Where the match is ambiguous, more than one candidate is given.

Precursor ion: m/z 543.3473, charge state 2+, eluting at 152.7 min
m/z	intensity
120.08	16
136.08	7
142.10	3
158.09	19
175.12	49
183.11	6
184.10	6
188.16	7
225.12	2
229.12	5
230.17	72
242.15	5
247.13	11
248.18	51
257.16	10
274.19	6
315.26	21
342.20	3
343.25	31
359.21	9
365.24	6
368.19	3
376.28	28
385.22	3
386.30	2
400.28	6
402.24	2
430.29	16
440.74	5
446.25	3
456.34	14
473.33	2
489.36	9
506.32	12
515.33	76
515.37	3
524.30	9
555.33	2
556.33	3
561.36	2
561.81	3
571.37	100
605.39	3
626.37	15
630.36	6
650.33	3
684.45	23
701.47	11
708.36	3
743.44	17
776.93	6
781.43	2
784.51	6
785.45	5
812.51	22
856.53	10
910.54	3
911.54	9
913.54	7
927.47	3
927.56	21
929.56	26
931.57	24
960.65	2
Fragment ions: 175.12 -> y(1), 274.19 -> y(2), 402.24 -> y(3), 515.33 -> y(4), 630.36 -> y(5), 743.44 -> y(6), 343.25 -> b(1), 456.34 -> b(2), 571.37 -> b(3), 684.45 -> b(4), 812.51 -> b(5), 158.09 -> y(1)-NH3, 257.16 -> y(2)-NH3, 385.22 -> y(3)-NH3, 315.26 -> a(1), 784.51 -> a(5), 229.12 -> internal-LD, 242.15 -> internal-LQ, 342.20 -> internal-LDL, 230.17 -> intact tag
Putative IDs:
* [TMT6plex]-LLDLQVR (99%)
Precursor mass error: -0.6 ppm; Intensity explained: 56%; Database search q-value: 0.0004; Source protein: Nesprin-3 (SYNE3, Q6ZMZ3); Measured neutral mass: 1084.680 Da

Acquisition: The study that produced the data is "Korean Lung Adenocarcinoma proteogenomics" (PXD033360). Species: Homo sapiens. Recorded for this sample: material: lung tissue; clinical group: never-smoker lung adenocarcinoma without EGFR or ALK alteration; extract: tryptic peptides, high-pH reversed-phase fraction, global proteome; fraction: 17. Peptides were generated by digestion with trypsin. Fragmentation by HCD; spectra measured on Q Exactive.